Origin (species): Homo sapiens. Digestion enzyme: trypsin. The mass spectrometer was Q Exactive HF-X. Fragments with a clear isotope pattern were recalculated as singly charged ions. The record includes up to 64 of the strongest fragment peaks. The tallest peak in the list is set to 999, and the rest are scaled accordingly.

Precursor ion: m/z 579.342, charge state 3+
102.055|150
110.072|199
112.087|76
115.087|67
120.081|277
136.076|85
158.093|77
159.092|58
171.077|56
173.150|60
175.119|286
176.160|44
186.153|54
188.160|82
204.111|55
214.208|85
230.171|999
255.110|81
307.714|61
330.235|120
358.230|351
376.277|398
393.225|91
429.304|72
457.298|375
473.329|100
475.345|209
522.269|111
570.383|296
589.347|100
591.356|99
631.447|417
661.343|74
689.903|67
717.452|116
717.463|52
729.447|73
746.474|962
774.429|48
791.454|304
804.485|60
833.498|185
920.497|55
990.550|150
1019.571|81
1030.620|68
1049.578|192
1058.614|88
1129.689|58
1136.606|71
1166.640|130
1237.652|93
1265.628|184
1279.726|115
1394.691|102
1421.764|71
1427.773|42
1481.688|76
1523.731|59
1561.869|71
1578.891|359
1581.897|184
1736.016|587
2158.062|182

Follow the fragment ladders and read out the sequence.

Taking the precursor at m/z 579.342 with its charge of 3+, we get a neutral mass of 1735.004 Da.

Reading the y ions from the C-terminus, with water plus a proton (19.018) as the start:
y1 376.277: +357.259 = K(+229.16)
y2 475.345: +99.068 = V
y3 631.447: +156.102 = R
y4 746.474: +115.027 = D
y? 1019.571: +273.097 = possibly C(+57.02) + L/I, or S + W (order not shown)
y? 1166.640: +147.069 = F
y? 1279.726: +113.086 = L/I
The whole peptide (MH+) lies 456.29 above the last y ion, matching possibly A + R, or L/I + N, or Q + V, after taking off the terminal +229.16 (order not shown)

b series, read from the N-terminus, beginning at a proton (1.007):
b1 358.230: +357.223 = Q with the terminal +229.16
b2 457.298: +99.068 = V
b3 570.383: +113.085 = L/I
b4 717.452: +147.069 = F
b5 804.485: +87.033 = S
b? 990.550: +186.065 = possibly W, or A + D, or E + G (order not shown)

Putting the steps together: (tmt)-QVLFS[186.065 Da]DRVK(tmt). This is not a full sequence. L is written for L/I.

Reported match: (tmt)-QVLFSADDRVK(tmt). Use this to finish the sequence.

The gap of 186.065 is AD, calculated 186.064.
Total: 1735.003 Da calculated, 1735.004 Da from the precursor.

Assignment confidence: very strong, 99%
Matched peaks:
376.277 y1
475.345 y2
631.447 y3
746.474 y4
1019.571 y7
1166.640 y8
1279.726 y9
689.903 y10^2
358.230 b1
457.298 b2
570.383 b3
717.452 b4
804.485 b5
990.550 b7
307.714 y3-17^2
729.447 y4-17
330.235 a1
429.304 a2
1736.016 parent
112.087 R-17 immonium
120.081 F immonium
230.171 cleaved tag